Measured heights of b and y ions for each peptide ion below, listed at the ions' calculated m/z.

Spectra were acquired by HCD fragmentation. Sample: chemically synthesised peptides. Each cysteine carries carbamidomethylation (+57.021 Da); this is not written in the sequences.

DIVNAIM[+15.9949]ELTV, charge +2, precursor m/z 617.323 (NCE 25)
118.086	19	y1
219.134	100	y2
229.118	60	b2
328.187	28	b3
332.218	3	y3
442.230	9	b4
461.261	5	y4
513.267	29	b5
608.296	17	y5
626.351	17	b6
721.380	6	y6
773.386	10	b7
792.417	2	y7
902.429	41	b8
906.460	8	y8
1005.529	4	y9
1015.513	28	b9
1116.561	9	b10

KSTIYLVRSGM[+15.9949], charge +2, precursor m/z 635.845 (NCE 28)
166.053	20	y1
216.134	23	b2
223.075	3	y2
310.107	3	y3
317.182	10	b3
430.266	23	b4
466.208	20	y4
481.295	3	b8(2+)
553.322	3	b10(2+)
565.276	30	y5
593.329	13	b5
678.360	43	y6
706.413	10	b6
805.482	10	b7
841.424	100	y7
954.508	27	y8
1055.555	40	y9
1142.587	53	y10

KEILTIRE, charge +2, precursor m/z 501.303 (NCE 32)
258.145	8	b2
304.162	3	y2
371.229	10	b3
417.246	4	y3
484.313	4	b4
518.293	34	y4
631.377	54	y5
744.461	100	y6
873.504	92	y7

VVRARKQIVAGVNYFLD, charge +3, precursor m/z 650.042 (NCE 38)
134.045	2	y1
247.129	11	y2
525.848	2	b9(2+)
561.367	3	b10(2+)
589.878	11	b11(2+)
639.412	19	b12(2+)
696.433	100	b13(2+)
777.965	29	b14(2+)
851.499	9	b15(2+)

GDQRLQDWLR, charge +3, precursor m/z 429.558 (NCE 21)
173.056	21	b2
175.119	4	y1
229.111	5	b4(2+)
237.645	2	y3(2+)
285.653	4	b5(2+)
288.203	13	y2
295.158	2	y4(2+)
301.114	1	b3
349.683	8	b6(2+)
359.188	2	y5(2+)
407.196	4	b7(2+)
415.730	1	y6(2+)
457.215	7	b4
474.282	20	y3
493.780	23	y7(2+)
500.236	1	b8(2+)
557.809	100	y8(2+)
570.299	6	b5
589.309	41	y4
615.323	2	y9(2+)
698.358	2	b6
717.368	7	y5
813.385	2	b7
830.452	2	y6

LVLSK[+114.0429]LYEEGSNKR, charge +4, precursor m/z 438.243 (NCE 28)
175.119	11	y1
213.160	67	b2
281.159	19	y5(2+)
303.214	3	y2
326.244	4	b3
328.158	4	y8(3+)
345.680	16	y6(2+)
410.201	24	y7(2+)
413.276	2	b4
417.257	6	y3
446.565	5	y10(3+)
475.576	37	y11(3+)
491.733	75	y8(2+)
504.289	9	y4
513.271	86	y12(3+)
546.293	10	y13(3+)
548.275	52	y9(2+)
561.310	47	y5
655.414	4	b5
669.344	29	y10(2+)
690.353	45	y6
712.860	100	y11(2+)
769.402	12	y12(2+)
819.396	31	y7
982.459	22	y8
1095.543	11	y9

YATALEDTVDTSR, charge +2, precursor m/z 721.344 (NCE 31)
175.119	5	y1
235.108	41	b2
262.151	4	y2
336.155	24	b3
363.199	25	y3
407.193	8	b4
478.226	16	y4
518.251	3	y9(2+)
520.277	3	b5
577.294	12	y5
604.294	1	y11(2+)
678.342	36	y6
793.369	57	y7
922.411	100	y8
1035.495	71	y9
1106.532	38	y10
1207.580	31	y11
1278.617	6	y12

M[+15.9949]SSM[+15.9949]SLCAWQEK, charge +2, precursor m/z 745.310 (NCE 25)
147.113	17	y1
235.075	67	b2
276.155	31	y2
322.107	14	b3
404.214	45	y3
469.142	17	b4
556.174	10	b5
584.760	8	y9(2+)
590.293	45	y4
628.276	18	y10(2+)
661.330	48	y5
669.258	11	b6
671.792	2	y11(2+)
821.361	100	y6
829.289	9	b7
900.326	10	b8
934.445	36	y7
1021.477	75	y8
1086.405	13	b9
1168.513	40	y9
1214.464	8	b10
1255.545	49	y10
1342.577	16	y11
1343.506	9	b11

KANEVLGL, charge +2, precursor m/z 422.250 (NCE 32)
132.102	97	y1
189.123	100	y2
200.139	4	b2
302.207	6	y3
314.182	6	b3
443.225	32	b4
542.293	57	b5
655.377	21	b6
712.399	13	b7

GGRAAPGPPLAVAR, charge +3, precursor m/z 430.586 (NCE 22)
175.119	2	y1
246.156	1	y2
255.643	5	b6(2+)
284.154	10	b7(2+)
313.703	7	y6(2+)
332.680	53	b8(2+)
345.224	6	y3
362.229	40	y7(2+)
381.206	23	b9(2+)
413.226	9	b5
416.262	19	y4
437.748	6	b10(2+)
439.266	5	y9(2+)
473.267	3	b11(2+)
510.278	2	b6
529.346	13	y5
567.300	100	b7
626.398	98	y6
664.353	3	b8
723.451	2	y7
780.473	3	y8

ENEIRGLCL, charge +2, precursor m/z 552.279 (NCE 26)
132.102	39	y1
244.093	20	b2
292.133	100	y2
373.135	12	b3
405.217	2	y3
406.717	3	b7(2+)
462.238	3	y4
486.219	1	b4
486.732	8	b8(2+)
618.339	48	y5
642.321	10	b5
699.342	3	b6
731.423	35	y6
812.426	47	b7
860.466	42	y7
972.457	14	b8
974.509	10	y8

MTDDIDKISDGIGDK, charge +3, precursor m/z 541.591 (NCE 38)
147.113	39	y1
233.095	17	b2
245.137	4	y5(2+)
262.140	27	y2
319.161	85	y3
348.122	3	b3
432.245	13	y4
463.149	10	b4
466.756	9	y9(2+)
489.267	72	y5
524.269	7	y10(2+)
580.812	4	y11(2+)
604.294	23	y6
638.325	9	y12(2+)
691.326	100	y7
695.838	7	y13(2+)
746.362	9	y14(2+)
804.410	55	y8
932.505	20	y9
1047.532	30	y10
1160.616	3	y11
1275.643	2	y12